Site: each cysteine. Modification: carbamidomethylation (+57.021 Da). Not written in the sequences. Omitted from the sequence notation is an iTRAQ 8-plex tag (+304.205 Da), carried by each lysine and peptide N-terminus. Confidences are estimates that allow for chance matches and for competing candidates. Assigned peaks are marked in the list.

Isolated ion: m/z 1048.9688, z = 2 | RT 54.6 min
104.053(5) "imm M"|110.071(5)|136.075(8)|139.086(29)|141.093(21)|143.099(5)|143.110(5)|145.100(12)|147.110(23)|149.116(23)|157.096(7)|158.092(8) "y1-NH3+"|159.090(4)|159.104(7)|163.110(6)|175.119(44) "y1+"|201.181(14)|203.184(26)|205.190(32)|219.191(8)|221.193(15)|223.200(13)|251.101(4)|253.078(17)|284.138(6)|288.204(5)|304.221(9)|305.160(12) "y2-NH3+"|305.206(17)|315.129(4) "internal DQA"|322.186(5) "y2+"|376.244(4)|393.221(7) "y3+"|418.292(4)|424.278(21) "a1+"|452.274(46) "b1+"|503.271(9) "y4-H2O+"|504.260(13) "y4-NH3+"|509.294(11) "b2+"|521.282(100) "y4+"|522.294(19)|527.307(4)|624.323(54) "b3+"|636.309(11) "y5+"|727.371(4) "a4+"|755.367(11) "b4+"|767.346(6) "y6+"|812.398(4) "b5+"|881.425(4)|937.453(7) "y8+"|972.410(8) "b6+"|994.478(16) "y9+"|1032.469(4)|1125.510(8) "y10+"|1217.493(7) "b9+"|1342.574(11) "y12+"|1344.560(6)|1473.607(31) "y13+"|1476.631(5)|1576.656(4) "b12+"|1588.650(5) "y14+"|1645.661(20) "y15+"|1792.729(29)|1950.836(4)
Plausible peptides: {"FGN(deam)MGCMGGLMDQAFR": "firm"}
Elemental formula: C81[13C]7H137N24[15N]O26S4
Calculated monoisotopic mass: 2095.9255 Da
Precursor error: -1.2 ppm
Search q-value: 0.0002

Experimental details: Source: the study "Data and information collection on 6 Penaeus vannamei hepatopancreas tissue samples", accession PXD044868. This one is from Penaeus vannamei. Recorded for this sample: material: hepatopancreas; treatment: white spot syndrome virus infection; time: 12 h post infection. Digestion was done with trypsin. Spectrometer: Q Exactive HF.